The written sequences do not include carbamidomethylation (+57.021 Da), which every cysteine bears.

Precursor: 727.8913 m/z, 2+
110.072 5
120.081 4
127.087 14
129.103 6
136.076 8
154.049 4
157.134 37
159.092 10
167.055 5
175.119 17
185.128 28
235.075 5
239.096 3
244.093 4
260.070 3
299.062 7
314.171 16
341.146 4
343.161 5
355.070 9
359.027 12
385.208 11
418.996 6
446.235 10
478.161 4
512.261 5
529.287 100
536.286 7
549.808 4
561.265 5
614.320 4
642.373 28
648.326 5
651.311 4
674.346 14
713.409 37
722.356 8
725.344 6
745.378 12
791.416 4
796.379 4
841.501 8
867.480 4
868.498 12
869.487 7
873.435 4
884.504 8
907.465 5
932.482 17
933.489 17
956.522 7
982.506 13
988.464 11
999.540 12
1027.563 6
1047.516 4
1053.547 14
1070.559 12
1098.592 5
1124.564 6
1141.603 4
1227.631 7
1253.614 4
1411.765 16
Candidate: AIEAADK(+43.01)ALPAWR (prob. 0.90)
Modifications: carbamylation on K7
Molecular formula: C65H103N19O19
Calculated monoisotopic mass: 1453.7678 Da
Intensity explained: 52%
Protein match: Glutarate-semialdehyde dehydrogenase (davD, Q9I6M5)
Residues: 53-65
Observed mass: 1453.768 Da
Order not shown by the fragments: A1-I2, P10-W12
Assigned peaks:
157.134,a(2)
159.092,immonium W
175.119,y(1)
185.128,b(2)
314.171,b(3)
385.208,b(4)
512.261,y(4)-NH3
529.287,y(4)
642.373,y(5)
713.409,y(6)
725.344,b(7)-NH3
796.379,b(8)-NH3
867.480,y(7)-NH3
884.504,y(7)
982.506,y(8)-NH3
999.540,y(8)
1053.547,y(9)-NH3
1141.603,y(10)
1253.614,y(11)-NH3

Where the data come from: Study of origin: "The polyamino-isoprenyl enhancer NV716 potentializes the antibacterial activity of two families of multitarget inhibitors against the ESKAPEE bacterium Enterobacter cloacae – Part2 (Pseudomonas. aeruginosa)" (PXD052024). The analysed material came from Pseudomonas aeruginosa BWHPSA046. The sample: strain: PAO1; material: total cell lysate; extract: streptavidin enrichment of desthiobiotin-clicked proteins. The proteins were cleaved with trypsin. Acquisition was done on Q Exactive Plus. Multiply charged fragments may be listed at their singly charged m/z, since the data were charge-deconvoluted.